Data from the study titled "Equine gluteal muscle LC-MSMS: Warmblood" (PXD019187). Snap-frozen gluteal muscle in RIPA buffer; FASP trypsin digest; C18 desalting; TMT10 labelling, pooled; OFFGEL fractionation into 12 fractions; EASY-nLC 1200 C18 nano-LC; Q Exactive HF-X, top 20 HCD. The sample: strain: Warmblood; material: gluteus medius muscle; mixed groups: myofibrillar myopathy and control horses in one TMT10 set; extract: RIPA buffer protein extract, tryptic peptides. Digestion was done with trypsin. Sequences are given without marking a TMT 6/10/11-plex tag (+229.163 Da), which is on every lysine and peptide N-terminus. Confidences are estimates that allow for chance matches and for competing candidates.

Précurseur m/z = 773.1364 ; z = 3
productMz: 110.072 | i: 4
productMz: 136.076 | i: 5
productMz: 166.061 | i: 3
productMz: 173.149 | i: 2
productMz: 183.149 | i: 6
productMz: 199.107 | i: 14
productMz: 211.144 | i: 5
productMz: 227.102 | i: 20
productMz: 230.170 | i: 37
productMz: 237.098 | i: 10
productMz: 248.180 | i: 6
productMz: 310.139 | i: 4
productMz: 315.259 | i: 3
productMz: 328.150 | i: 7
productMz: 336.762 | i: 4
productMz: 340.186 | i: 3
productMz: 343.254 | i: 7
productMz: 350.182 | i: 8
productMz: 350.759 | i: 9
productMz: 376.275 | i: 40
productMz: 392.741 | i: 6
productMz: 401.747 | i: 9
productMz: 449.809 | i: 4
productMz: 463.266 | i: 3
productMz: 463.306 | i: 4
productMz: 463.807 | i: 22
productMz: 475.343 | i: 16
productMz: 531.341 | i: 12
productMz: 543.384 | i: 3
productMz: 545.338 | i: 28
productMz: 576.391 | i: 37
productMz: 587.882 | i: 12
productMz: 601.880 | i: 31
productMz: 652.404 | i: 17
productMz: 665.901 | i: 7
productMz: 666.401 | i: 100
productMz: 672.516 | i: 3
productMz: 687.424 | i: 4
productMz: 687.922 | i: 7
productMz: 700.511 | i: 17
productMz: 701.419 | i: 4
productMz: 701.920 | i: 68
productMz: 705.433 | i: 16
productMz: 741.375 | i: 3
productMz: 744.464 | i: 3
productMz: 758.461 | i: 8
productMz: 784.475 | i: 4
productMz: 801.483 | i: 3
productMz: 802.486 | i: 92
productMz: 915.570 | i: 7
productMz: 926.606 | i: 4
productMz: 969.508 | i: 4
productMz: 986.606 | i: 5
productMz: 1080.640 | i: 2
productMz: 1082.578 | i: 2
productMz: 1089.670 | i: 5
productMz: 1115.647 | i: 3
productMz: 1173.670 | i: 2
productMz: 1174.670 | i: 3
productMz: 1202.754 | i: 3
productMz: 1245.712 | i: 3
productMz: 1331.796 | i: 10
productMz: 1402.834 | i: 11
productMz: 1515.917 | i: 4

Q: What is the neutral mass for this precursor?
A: Neutral mass = 3 × (m/z − 1.00728) = 2316.387 Da.

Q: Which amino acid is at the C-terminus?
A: It is lysine (K).

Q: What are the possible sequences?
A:
* LKPEYLEALPETVK: 99%

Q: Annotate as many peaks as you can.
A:
136.076 imm(Y)
183.149 LP-CO internal
199.107 PE-CO internal
211.144 LP internal
227.102 PE internal
230.170 whole tag
310.139 PET-H2O internal
315.259 a(1)
328.150 PET internal
340.186 LPE internal
343.254 b(1)
350.759 b(2)(2+)
376.275 y(1)
392.741 y(5)-H2O(2+)
401.747 y(5)(2+)
463.807 b(4)(2+)
475.343 y(2)
545.338 b(5)(2+)
576.391 y(3)
601.880 b(6)(2+)
666.401 b(7)(2+)
672.516 a(2)
687.424 y(4)-H2O
700.511 b(2)
701.920 b(8)(2+)
705.433 y(4)
758.461 b(9)(2+)
784.475 y(5)-H2O
802.486 y(5)
915.570 y(6)
926.606 b(4)
986.606 y(7)
1089.670 b(5)
1115.647 y(8)
1202.754 b(6)
1331.796 b(7)
1402.834 b(8)
1515.917 b(9)